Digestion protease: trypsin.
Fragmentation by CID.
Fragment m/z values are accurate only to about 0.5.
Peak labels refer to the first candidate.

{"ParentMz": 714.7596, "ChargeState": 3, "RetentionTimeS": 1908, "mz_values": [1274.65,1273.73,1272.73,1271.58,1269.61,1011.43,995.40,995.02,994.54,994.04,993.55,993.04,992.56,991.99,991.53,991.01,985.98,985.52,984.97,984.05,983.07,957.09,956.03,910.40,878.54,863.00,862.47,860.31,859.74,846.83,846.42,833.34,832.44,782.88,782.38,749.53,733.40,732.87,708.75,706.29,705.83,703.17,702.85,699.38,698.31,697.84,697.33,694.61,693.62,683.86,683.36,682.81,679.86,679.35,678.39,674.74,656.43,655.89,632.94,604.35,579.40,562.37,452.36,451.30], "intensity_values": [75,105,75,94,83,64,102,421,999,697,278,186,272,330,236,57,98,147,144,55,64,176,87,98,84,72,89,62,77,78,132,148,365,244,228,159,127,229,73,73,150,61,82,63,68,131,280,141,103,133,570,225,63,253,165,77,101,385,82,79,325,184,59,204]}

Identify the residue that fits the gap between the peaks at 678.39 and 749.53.
Gap of 71.14 observed, consistent with residue mass 71.04 for alanine (A).

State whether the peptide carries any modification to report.
Modified: yes (a TMTpro tag on the N-terminus, a TMTpro tag on K6 and a TMTpro tag on K11).

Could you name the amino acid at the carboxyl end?
The residue is lysine (K).

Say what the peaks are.
m/z 451.30: y1
m/z 452.36: y1 M+1
m/z 562.37: y2-17
m/z 579.40: y2
m/z 604.35: b3
m/z 632.94: b6^2
m/z 655.89: y6^2
m/z 678.39: y3
m/z 697.33: b7^2
m/z 708.75: parent-18^3
m/z 732.87: b8^2
m/z 749.53: y4
m/z 782.38: b9^2
m/z 832.44: b5
m/z 833.34: b5 M+1
m/z 846.42: b10^2
m/z 862.47: y10^2
m/z 878.54: y5

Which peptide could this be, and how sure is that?
(+304.21)-NGQIDK(+304.21)EAVQK(+304.21)
Estimated probability: 0.99
Also possible: n/a